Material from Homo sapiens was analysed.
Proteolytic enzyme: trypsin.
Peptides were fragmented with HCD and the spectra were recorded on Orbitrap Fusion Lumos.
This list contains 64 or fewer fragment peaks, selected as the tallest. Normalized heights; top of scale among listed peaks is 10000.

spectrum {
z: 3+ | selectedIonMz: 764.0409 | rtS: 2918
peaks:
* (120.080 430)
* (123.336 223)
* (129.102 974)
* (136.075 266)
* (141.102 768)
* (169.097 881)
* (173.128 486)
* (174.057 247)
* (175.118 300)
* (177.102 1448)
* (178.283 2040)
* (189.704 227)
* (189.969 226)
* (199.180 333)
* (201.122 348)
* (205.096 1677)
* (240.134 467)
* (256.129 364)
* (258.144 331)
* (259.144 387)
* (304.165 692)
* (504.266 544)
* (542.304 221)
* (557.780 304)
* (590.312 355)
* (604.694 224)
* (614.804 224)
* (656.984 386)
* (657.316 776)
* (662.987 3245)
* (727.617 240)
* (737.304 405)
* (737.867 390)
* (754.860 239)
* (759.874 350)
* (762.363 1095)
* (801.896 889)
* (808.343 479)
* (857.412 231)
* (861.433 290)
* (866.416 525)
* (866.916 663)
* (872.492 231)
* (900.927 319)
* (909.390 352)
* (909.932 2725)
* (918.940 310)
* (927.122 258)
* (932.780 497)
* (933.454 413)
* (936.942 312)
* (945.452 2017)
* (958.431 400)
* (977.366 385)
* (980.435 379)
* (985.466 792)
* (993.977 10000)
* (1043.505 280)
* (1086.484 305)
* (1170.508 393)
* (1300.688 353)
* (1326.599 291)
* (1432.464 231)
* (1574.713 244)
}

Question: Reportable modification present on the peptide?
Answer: Yes. Modification entry: carbamidomethylation on C16 and carbamidomethylation on C18.

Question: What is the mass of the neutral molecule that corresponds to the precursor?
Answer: 2289.101 Da [(m/z − 1.00728) × 3].

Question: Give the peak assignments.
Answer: 175.118: y1+, 737.304: y5+, 808.343: y6+, 909.390: y7+, 980.435: y8+, 737.867: y12++, 801.896: y13++, 866.416: y14++, 909.932: y15++, 945.452: y16++, 993.977: y17++, 662.987: y17+++, 1043.505: y18++, 205.096: b2+, 304.165: b3+, 857.412: b16++, 900.927: y15-H2O++, 936.942: y16-NH3++, 985.466: y17-NH3++, 177.102: a2+, 141.102: int. PA-CO, 169.097: int. PA, 256.129: int. PAS, 120.080: Imm-F, 866.916: y14++ isotope

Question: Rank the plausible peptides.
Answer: GFVPASEQRPLQATAC[Carbamidomethyl]EC[Carbamidomethyl]LR - confident, 99%